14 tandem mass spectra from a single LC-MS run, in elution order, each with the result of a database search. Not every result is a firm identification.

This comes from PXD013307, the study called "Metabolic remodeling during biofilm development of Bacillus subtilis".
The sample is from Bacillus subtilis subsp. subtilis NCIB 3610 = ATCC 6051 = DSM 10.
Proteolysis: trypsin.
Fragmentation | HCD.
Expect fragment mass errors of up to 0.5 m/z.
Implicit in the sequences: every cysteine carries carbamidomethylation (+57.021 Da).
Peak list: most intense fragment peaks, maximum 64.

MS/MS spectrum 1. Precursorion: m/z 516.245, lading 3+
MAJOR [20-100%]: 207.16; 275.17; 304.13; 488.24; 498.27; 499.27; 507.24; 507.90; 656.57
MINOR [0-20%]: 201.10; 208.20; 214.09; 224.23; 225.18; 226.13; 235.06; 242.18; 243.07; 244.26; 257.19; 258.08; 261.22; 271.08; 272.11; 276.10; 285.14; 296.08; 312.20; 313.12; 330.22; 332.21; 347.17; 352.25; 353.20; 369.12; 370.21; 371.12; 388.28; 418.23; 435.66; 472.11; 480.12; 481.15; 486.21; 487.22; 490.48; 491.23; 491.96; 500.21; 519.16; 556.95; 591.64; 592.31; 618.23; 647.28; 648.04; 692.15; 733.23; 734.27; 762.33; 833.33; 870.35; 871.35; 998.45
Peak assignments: 347.17 y3+ | 733.23 y6+ | 870.35 y7+ | 435.66 y7++ | 998.45 y8+ | 499.27 y8++ | 656.57 y11++ | 692.15 y12++ | 235.06 b2+ | 647.28 y11-H2O++ | 207.16 a2+ | 871.35 y7+ iso1
Interpretation: YAEAIQHEEQAEK isolated at M+1
Estimated confidence: probable
Modifications: none
Molecular formula: C66H100N18O25
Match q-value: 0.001

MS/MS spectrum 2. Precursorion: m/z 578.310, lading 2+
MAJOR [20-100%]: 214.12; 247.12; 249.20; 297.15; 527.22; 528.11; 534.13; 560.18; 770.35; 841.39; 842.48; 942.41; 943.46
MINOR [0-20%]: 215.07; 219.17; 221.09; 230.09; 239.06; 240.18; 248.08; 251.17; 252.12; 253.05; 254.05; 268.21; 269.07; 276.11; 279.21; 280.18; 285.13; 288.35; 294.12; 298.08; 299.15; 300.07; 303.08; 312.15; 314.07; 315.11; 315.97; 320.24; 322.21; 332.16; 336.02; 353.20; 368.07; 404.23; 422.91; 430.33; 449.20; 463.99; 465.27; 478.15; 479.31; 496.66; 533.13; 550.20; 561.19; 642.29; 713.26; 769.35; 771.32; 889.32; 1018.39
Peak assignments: 430.33 y4+ | 527.22 y5+ | 642.29 y6+ | 713.26 y7+ | 770.35 y8+ | 841.39 y9+ | 942.41 y10+ | 214.12 b2+ | 315.11 b3+ | 297.15 b3-H2O+ | 368.07 b4-H2O+ | 528.11 y5+ iso1 | 771.32 y8+ iso1 | 842.48 y9+ iso1 | 943.46 y10+ iso1
Interpretation: NVTAGAN[Deamidated]PVGVR
Estimated confidence: confident
Modifications: deamidation on N7
Molecular formula: C48H82N16O17
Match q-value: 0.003

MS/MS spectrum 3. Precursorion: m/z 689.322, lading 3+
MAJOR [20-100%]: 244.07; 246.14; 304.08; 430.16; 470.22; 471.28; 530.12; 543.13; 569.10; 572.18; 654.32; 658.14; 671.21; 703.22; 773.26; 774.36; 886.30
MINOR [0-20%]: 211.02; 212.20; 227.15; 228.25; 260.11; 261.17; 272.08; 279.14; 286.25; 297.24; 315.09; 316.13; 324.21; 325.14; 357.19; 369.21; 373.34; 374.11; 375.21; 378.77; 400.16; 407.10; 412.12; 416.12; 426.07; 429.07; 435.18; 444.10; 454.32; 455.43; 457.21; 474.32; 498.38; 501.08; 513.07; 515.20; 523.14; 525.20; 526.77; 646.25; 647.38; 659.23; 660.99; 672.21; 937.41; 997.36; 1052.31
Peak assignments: 304.08 y2+ | 530.12 y4+ | 658.14 y6+ | 773.26 y7+ | 886.30 y8+ | 400.16 b4+ | 501.08 b5+ | 572.18 b6+ | 703.22 b7+ | 774.36 b8+ | 1052.31 b10+ | 526.77 b10++ | 416.12 y3-NH3+ | 513.07 y4-NH3+ | 997.36 y9-NH3+ | 315.09 a3+ | 937.41 b9+ or b18-H2O++ | 659.23 y6+ iso1
Interpretation: SGK[Butyryl]GTAMAYDQIDGAPEER
Estimated confidence: likely

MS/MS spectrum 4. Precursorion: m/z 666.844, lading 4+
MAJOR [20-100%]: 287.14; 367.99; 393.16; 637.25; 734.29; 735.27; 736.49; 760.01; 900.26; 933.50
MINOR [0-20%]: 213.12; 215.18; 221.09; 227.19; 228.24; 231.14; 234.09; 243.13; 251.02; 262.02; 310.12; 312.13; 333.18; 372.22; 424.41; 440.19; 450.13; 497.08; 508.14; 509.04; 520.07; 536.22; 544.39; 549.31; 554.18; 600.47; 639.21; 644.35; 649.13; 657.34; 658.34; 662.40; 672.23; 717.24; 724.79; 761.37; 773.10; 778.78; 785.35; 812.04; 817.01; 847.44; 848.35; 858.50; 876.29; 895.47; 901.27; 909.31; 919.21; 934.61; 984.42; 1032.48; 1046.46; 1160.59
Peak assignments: 393.16 y3+ | 508.14 y4+ | 637.25 y5+ | 734.29 y6+ | 367.99 y6++ | 847.44 y7+ | 424.41 y7++ | 984.42 y8+ | 724.79 y12++ | 760.01 y13++ | 231.14 b2+ | 1032.48 b9+ | 312.13 b3-H2O+ | 440.19 b4-H2O+ | 644.35 b6-H2O+ or b17+++ | 717.24 y6-NH3+ or y18+++ | 735.27 y6+ iso1
Interpretation: ETVQGFKEILAGKYDHLPEDAFR isolated at M+1
Estimated confidence: confident
Modifications: none
Molecular formula: C121H183N31O37
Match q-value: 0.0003

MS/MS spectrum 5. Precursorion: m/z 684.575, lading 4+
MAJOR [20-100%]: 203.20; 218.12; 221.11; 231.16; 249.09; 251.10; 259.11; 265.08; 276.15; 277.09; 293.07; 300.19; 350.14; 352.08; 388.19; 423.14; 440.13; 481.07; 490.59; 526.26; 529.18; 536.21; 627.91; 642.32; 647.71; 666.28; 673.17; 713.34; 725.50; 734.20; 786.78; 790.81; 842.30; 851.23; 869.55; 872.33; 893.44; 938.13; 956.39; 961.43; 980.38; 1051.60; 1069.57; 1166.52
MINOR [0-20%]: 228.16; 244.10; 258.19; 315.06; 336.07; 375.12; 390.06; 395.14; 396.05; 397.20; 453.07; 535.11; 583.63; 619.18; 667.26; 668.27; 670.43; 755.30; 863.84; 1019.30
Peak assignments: 218.12 y2+ | 388.19 y4+ | 790.81 y14++ | 872.33 y15++ | 1019.30 y17++ | 277.09 b2+ | 535.11 b4+ | 249.09 a2+ | 734.20 y13++ or y18+++
Interpretation: FEEEYYMYLDQNHKDLLDGIAK isolated at M+1
Estimated confidence: possible
Lower-ranked matches: FEEEYYMYLDQN[Deamidated]HKDLLDGIAK, unlikely; FEEEYYMYLDQ[Deamidated]NHKDLLDGIAK, unlikely
Either deamidation, or the instrument picked a heavier isotope.

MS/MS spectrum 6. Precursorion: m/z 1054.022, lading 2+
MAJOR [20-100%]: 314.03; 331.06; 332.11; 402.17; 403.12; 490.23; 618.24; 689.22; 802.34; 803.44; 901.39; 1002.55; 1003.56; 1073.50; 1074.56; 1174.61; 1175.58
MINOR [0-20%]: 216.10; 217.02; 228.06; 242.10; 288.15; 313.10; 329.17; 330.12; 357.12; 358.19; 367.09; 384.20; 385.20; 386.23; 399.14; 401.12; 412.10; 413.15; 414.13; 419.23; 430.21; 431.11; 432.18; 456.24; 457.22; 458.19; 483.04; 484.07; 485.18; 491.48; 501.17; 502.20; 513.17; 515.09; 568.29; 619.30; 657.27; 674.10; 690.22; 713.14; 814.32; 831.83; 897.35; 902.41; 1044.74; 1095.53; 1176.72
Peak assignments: 288.15 y2+ | 419.23 y3+ | 490.23 y4+ | 618.24 y5+ | 689.22 y6+ | 802.34 y7+ | 901.39 y8+ | 1002.55 y9+ | 1073.50 y10+ | 1174.61 y11+ | 217.02 b2+ | 431.11 b4+ | 502.20 b5+ | 674.10 b7+ | 401.12 y3-H2O+ | 402.17 y3-NH3+ | 314.03 b3-H2O+ | 413.15 b4-H2O+ | 484.07 b5-H2O+ | 657.27 b7-NH3+ | 713.14 b8-H2O+ | 814.32 b9-H2O+ | 432.18 b4+ iso1 | 690.22 y6+ iso1 | 1074.56 y10+ iso1 | 1175.58 y11+ iso1
Interpretation: TN[Deamidated]DVAGDGTTTATVLAQAMIR
Estimated confidence: probable
Modifications: deamidation on N2
Molecular formula: C86H147N25O34S

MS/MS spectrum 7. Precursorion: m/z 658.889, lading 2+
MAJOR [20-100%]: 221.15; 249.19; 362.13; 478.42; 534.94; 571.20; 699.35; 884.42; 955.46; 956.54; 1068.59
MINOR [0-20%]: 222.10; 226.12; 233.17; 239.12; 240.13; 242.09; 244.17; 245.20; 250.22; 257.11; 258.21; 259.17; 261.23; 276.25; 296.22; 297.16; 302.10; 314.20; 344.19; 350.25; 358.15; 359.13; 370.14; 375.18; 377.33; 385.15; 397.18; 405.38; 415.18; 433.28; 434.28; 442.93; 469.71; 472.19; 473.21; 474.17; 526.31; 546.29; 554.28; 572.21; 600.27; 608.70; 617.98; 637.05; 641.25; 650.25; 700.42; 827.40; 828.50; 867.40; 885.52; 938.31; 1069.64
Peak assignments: 375.18 y3+ | 474.17 y4+ | 571.20 y5+ | 699.35 y6+ | 350.25 y6++ | 827.40 y7+ | 884.42 y8+ | 442.93 y8++ | 955.46 y9+ | 478.42 y9++ | 1068.59 y10+ | 534.94 y10++ | 608.70 y11++ | 249.19 b2+ | 362.13 b3+ | 433.28 b4+ | 358.15 y3-NH3+ | 554.28 y5-NH3+ | 867.40 y8-NH3+ | 344.19 b3-H2O+ | 415.18 b4-H2O+ | 472.19 b5-H2O+ | 600.27 b6-H2O+ | 221.15 a2+ | 572.21 y5+ iso1 | 700.42 y6+ iso1 | 828.50 y7+ iso1 | 885.52 y8+ iso1 | 956.54 y9+ iso1 | 1069.64 y10+ iso1
Interpretation: TFIAGQKPVVTR
Estimated confidence: confident
Modifications: none
Molecular formula: C60H101N17O16
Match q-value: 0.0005
Peptide ends: one end was not made by the enzyme

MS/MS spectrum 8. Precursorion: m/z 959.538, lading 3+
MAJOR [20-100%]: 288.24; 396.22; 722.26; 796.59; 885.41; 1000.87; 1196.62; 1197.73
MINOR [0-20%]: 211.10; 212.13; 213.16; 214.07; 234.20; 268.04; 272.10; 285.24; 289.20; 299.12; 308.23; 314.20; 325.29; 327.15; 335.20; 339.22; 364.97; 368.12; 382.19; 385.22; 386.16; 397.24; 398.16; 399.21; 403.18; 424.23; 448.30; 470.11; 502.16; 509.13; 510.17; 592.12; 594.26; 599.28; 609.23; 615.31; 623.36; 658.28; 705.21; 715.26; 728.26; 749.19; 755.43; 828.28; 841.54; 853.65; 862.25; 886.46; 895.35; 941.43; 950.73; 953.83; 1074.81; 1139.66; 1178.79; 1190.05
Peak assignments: 288.24 y2+ | 403.18 y3+ | 502.16 y4+ | 615.31 y5+ | 308.23 y5++ | 841.54 y7+ | 755.43 y14++ | 314.20 b3+ | 385.22 b4+ | 599.28 b6+ | 1178.79 b23-H2O++
Interpretation: LAEALTKEGIQLVSGGTDNHLILVDLR isolated at M+1
Estimated confidence: probable
Modifications: none
Molecular formula: C126H215N35O41
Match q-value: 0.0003

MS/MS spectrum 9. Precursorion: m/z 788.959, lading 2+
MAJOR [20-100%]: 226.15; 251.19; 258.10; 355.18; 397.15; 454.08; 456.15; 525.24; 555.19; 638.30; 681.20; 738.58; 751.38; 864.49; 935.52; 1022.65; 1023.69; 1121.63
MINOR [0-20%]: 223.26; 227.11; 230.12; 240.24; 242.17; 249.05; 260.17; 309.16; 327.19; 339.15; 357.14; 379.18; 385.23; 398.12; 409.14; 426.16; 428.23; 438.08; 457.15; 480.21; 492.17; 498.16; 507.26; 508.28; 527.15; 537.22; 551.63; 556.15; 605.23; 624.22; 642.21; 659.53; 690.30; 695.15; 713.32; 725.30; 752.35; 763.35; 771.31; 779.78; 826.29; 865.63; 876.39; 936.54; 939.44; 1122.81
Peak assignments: 260.17 y2+ | 397.15 y3+ | 525.24 y4+ | 638.30 y5+ | 751.38 y6+ | 864.49 y7+ | 935.52 y8+ | 1022.65 y9+ | 1121.63 y10+ | 738.58 y13++ | 327.19 b3+ | 456.15 b4+ | 555.19 b5+ | 642.21 b6+ | 713.32 b7+ | 826.29 b8+ | 939.44 b9+ | 242.17 y2-H2O+ | 379.18 y3-H2O+ | 507.26 y4-H2O+ | 309.16 b3-H2O+ | 438.08 b4-H2O+ | 537.22 b5-H2O+ | 624.22 b6-H2O+ | 428.23 a4+ | 527.15 a5+ | 779.78 precursor-H2O++ | 398.12 y3+ iso1 | 457.15 b4+ iso1 | 556.15 b5+ iso1 | 752.35 y6+ iso1 | 865.63 y7+ iso1 | 936.54 y8+ iso1 | 1023.69 y9+ iso1 | 1122.81 y10+ iso1
Interpretation: TPQEVSAIILQHLK
Estimated confidence: confident
Modifications: none
Molecular formula: C71H121N19O21
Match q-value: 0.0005
Peptide ends: one end was not made by the enzyme

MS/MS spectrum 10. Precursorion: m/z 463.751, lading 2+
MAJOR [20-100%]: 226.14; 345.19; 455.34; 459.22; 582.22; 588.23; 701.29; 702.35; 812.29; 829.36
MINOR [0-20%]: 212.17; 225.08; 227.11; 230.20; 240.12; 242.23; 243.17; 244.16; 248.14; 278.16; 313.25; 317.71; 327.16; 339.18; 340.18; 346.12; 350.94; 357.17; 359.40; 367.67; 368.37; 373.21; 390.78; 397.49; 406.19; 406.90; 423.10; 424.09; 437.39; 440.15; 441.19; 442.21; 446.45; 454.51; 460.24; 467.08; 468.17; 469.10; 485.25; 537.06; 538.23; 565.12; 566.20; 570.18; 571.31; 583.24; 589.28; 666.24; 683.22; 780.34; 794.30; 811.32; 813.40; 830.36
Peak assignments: 248.14 y2+ | 345.19 y3+ | 459.22 y4+ | 588.23 y5+ | 701.29 y6+ | 829.36 y7+ | 226.14 b2+ | 339.18 b3+ | 468.17 b4+ | 582.22 b5+ | 780.34 b7+ | 327.16 y3-H2O+ | 441.19 y4-H2O+ | 442.21 y4-NH3+ | 570.18 y5-H2O+ | 811.32 y7-H2O+ | 406.19 y7-H2O++ | 565.12 b5-NH3+ | 460.24 y4+ iso1 | 469.10 b4+ iso1 | 566.20 b5-NH3+ iso1 | 583.24 b5+ iso1 | 589.28 y5+ iso1 | 702.35 y6+ iso1 | 830.36 y7+ iso1
Interpretation: PQLENPTK
Estimated confidence: confident
Modifications: none
Molecular formula: C40H67N11O14
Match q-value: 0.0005
Peptide ends: one end was not made by the enzyme

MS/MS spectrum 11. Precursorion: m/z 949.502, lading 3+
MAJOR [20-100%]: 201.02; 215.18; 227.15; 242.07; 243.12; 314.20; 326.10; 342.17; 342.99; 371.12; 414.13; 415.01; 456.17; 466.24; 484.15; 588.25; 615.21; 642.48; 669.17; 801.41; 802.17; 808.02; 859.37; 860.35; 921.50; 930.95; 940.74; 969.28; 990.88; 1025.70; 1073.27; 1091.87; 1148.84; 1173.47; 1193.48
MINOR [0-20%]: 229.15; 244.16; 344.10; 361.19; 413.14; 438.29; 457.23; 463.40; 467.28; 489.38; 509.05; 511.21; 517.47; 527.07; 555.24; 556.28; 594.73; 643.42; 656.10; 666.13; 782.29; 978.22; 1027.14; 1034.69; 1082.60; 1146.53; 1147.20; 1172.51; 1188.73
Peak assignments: 802.17 y7+ | 859.37 y8+ | 1073.27 y10+ | 1188.73 y11+ | 594.73 y11++ | 940.74 y18++ | 990.88 y19++ | 1172.51 y22++ | 243.12 b2+ | 326.10 b3-H2O+ | 413.14 b4-H2O+ | 860.35 y8+ iso1
Interpretation: EITSAEAYTTAGHVLLDTLGCGILALR isolated at M+1
Estimated confidence: probable
Modifications: only the fixed ones
Molecular formula: C124H205N33O41S
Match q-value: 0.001

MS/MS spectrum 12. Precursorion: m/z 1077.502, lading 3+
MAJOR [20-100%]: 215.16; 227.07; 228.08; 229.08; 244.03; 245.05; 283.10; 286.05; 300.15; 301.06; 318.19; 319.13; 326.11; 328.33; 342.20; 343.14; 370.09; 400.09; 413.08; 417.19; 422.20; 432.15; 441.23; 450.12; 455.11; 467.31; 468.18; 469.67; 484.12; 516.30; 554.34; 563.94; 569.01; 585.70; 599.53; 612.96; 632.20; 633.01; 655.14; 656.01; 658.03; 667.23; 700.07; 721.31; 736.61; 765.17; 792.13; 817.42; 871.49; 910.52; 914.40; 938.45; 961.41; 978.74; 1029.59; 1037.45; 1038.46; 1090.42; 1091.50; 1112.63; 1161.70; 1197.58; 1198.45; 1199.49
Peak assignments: 432.15 y3+ | 632.20 y5+ | 961.41 y8+ | 1090.42 y9+ | 871.49 b16++ | 1161.70 y22-H2O++ or y10+ | 1091.50 y9+ iso1
Interpretation: AFN[Deamidated]EDPDTHAVIMIGEIGGTAEEEAAEWVK
Estimated confidence: possible
Lower-ranked matches: AFNEDPDTHAVIMIGEIGGTAEEEAAEWVK isolated at M+1, unlikely
Either deamidation, or the instrument picked a heavier isotope.

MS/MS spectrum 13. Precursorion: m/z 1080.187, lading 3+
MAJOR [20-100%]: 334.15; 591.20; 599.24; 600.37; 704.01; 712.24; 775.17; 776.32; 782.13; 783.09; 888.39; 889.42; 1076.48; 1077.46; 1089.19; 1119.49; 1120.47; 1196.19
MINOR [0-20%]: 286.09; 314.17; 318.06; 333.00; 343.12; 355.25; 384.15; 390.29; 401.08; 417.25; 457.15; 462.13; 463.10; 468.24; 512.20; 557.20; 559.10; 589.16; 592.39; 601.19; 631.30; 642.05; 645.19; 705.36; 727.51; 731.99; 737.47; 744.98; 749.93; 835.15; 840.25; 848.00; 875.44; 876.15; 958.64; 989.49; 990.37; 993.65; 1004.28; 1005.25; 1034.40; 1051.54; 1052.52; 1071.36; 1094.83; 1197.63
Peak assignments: 401.08 y3+ | 599.24 y5+ | 712.24 y6+ | 875.44 y7+ | 1004.28 y8+ | 1119.49 y9+ | 889.42 y15++ | 314.17 b3+ | 557.20 b6+ | 384.15 y3-NH3+ | 468.24 b5-H2O+ | 286.09 a3+ or y2-H2O+ | 600.37 y5+ iso1 | 1120.47 y9+ iso1
Interpretation: ALEGDAEWEAKIFELMDAVDEYIPTPER isolated at M+1
Estimated confidence: probable
Modifications: none
Molecular formula: C145H217N33O49S
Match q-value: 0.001

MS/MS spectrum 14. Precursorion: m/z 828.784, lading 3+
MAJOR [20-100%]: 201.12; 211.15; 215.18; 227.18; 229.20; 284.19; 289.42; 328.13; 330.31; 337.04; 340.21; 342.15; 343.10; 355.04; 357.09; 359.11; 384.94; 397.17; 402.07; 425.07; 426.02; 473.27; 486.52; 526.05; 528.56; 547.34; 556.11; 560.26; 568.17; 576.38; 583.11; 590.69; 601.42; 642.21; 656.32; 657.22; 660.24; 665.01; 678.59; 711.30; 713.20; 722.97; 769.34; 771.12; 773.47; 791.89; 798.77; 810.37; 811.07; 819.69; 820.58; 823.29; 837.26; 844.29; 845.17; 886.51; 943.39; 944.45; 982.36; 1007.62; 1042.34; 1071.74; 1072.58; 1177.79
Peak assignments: 547.34 y5+ | 660.24 y6+ | 773.47 y7+ | 844.29 y8+ | 943.39 y9+ | 1042.34 y10+ | 837.26 y15++ | 886.51 y16++ | 1007.62 y18++ | 342.15 b3+ | 713.20 b6+ | 656.32 b11++ | 201.12 a2+ | 845.17 y8+ iso1
Interpretation: MPIEELVK[Butyryl]TAEMVVAIIEEAAK
Estimated confidence: likely